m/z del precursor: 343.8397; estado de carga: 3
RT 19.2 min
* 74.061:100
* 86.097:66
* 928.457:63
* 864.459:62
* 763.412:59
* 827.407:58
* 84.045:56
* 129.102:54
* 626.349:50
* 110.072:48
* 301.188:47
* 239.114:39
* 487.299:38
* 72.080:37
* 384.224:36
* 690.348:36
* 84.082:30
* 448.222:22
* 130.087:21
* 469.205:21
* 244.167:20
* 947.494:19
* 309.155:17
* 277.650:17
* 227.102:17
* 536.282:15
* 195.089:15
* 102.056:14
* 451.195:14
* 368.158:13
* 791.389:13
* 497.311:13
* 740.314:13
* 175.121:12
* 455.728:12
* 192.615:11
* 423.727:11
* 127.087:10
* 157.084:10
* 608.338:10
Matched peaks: 74.061 (y1²⁺); 244.167 (y2); 301.188 (y3); 448.222 (y4); 690.348 (y6); 827.407 (y7); 928.457 (y8); 469.205 (b4); 129.102 (y1-H2O); 130.087 (y1-NH3); 384.224 (y4-CH4SO); 497.311 (y5-CH4SO); 626.349 (y6-CH4SO); 763.412 (y7-CH4SO); 864.459 (y8-CH4SO); 455.728 (y8-H2O²⁺); 451.195 (b4-H2O); 239.114 (int(TH)); 368.158 (int(THE)); 84.045 (immonium E-H2O); 84.082 (immonium K-NH3); 86.097 (immonium L/I); 102.056 (immonium E); 110.072 (immonium H)
Proposed peptides:
  TTHEIM(ox)GPK | 99%
PTMs: oxidation on M6 | Formula: C43H72N12O15S | Precursor error: +1.2 ppm | Bonds covered: 8 of 8 | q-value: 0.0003 | Protein match: Phosphatidylinositol-binding clathrin assembly protein (PICALM, Q13492) | Neutral mass: 1028.497 Da

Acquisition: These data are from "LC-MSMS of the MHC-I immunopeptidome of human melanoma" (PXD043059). Source species: Homo sapiens. Data were acquired on peptides that had not been treated with a protease. Spectrometer: orbitrap.